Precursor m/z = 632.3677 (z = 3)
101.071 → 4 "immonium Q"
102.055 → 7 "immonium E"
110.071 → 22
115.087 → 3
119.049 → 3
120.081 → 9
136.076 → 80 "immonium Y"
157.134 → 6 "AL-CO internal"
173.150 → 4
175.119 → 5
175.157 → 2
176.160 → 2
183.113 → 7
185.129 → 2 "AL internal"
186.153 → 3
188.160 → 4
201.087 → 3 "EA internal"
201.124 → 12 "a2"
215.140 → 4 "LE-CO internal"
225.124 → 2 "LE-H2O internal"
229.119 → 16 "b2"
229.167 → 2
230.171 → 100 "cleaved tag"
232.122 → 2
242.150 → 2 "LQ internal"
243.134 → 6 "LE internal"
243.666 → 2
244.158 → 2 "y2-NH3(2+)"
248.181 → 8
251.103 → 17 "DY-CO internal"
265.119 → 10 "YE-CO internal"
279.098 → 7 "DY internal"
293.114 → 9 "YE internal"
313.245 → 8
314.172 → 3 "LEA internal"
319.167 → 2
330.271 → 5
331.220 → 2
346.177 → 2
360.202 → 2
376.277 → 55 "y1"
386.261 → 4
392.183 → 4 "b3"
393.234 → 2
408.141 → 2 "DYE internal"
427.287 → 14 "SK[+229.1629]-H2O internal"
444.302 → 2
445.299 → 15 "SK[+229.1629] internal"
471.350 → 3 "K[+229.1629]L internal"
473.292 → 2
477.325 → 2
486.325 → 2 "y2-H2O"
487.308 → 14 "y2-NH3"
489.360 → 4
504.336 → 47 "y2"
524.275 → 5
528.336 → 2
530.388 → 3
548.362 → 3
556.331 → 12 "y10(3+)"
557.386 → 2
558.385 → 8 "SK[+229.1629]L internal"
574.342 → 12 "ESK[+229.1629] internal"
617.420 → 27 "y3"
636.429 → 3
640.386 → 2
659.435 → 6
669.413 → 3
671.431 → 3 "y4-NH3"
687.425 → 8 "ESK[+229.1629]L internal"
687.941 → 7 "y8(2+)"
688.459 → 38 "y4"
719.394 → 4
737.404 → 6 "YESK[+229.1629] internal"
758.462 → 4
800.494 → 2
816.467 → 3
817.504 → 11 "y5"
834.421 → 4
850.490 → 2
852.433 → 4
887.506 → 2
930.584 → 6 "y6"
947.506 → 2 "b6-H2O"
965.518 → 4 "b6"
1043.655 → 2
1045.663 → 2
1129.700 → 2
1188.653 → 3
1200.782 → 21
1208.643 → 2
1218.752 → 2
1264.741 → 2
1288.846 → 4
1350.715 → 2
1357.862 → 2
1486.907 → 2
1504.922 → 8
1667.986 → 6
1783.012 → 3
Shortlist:
#1 LDYESK[+229.1629]LEALQK[+229.1629]: 99%
Theoretical neutral mass: 1894.0817 Da | Intensity explained: 72% | Backbone bonds with an ion: 9 of 11 | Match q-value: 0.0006 | From protein: Kinesin-like protein KIF1A (KIF1A, Q12756) | Location: 665-676 | Taxon: Homo sapiens | Order not shown by the fragments: L1-D2, S5-K6

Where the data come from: The specimen is from Homo sapiens. Recorded for this sample: strain: iPSC line with NKX2-1 GFP and SFTPC tdTomato reporters; material: iPSC-derived alveolar epithelial type 2 cells; genotype: doxycycline-inducible KRAS G12D in AAVS1; extract: whole proteome; tmt mix: doxycycline vs vehicle. Digestion enzyme: trypsin. MS instrument: Q Exactive HF-X. Charge deconvolution was applied to those fragments whose charge was readable.